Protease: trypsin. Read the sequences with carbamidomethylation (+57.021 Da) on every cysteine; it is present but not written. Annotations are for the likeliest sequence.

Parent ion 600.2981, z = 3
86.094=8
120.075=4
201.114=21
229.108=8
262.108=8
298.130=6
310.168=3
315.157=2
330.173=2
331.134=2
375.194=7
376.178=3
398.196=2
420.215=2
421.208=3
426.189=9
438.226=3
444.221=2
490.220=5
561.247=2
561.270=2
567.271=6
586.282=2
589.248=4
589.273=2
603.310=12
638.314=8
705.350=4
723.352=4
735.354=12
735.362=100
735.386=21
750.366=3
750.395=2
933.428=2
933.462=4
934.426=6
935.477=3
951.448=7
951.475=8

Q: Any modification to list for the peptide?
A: No modifications to list.

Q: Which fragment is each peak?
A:
m/z 310.168: y_2 +YK
m/z 438.226: y_3 +Q
m/z 567.271: y_4 +E
m/z 638.314: y_5 +A
m/z 735.362: y_6 +P
m/z 935.477: y_8 +SI
m/z 376.178: b_3 +DIF
m/z 490.220: b_4 +N
m/z 603.310: b_5 +L
m/z 750.366: b_6 +F
m/z 951.448: b_8 +NS
m/z 421.208: y_3-NH3
m/z 586.282: b_5-NH3
m/z 933.428: b_8-H2O
m/z 934.426: b_8-NH3
m/z 86.094: Imm-L/I

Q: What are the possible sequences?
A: DIFNLFNSIPAEQYK
Confidence: very high
Not ruled out: none

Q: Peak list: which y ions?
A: y2, y3, y4, y5, y6 and y8.

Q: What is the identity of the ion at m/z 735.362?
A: The peak at m/z 735.362 belongs to y_6, i.e. the last 6 residues (PAEQYK), charge 1+.

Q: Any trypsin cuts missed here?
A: Missed sites: 0.

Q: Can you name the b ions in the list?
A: b3, b4, b5, b6 and b8.